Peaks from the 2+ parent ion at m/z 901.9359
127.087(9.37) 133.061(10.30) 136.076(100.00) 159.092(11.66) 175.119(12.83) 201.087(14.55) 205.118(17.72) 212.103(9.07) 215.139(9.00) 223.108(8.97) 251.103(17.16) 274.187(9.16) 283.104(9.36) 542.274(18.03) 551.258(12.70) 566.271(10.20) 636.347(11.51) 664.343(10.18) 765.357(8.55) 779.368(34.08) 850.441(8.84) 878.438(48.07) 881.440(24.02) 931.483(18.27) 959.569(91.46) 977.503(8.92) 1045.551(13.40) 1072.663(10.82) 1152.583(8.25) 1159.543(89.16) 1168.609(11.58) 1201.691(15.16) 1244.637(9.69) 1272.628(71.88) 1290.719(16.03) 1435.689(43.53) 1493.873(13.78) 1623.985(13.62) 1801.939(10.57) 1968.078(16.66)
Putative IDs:
#1 TFVH[+57.0215]PLEYDLYYSV | 0.35
Labelled peaks:
127.087(9.37) [?] 133.061(10.30) [?] 136.076(100.00) [imm Y] 159.092(11.66) [?] 175.119(12.83) [?] 201.087(14.55) [?] 205.118(17.72) [y2+] 212.103(9.07) [?] 215.139(9.00) [?] 223.108(8.97) [int. YS-CO] 251.103(17.16) [int. YS] 274.187(9.16) [?] 283.104(9.36) [?] 542.274(18.03) [b4+] 551.258(12.70) [?] 566.271(10.20) [?] 636.347(11.51) [?] 664.343(10.18) [?] 765.357(8.55) [?] 779.368(34.08) [?] 850.441(8.84) [?] 878.438(48.07) [?] 881.440(24.02) [?] 931.483(18.27) [?] 959.569(91.46) [?] 977.503(8.92) [?] 1045.551(13.40) [?] 1072.663(10.82) [?] 1152.583(8.25) [?] 1159.543(89.16) [b9+] 1168.609(11.58) [?] 1201.691(15.16) [?] 1244.637(9.69) [a10+] 1272.628(71.88) [b10+] 1290.719(16.03) [?] 1435.689(43.53) [b11+] 1493.873(13.78) [?] 1623.985(13.62) [?] 1801.939(10.57) [?] 1968.078(16.66) [?]

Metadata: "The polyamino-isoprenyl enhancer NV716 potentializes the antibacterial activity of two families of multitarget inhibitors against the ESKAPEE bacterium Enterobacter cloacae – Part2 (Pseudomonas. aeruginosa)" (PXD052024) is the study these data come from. Origin (species): Pseudomonas aeruginosa BWHPSA046. The proteins had been digested by trypsin. Note that the instrument was Q Exactive Plus. These are deconvoluted peaks, so an ion of higher charge, the precursor included, can appear at its 1+ m/z.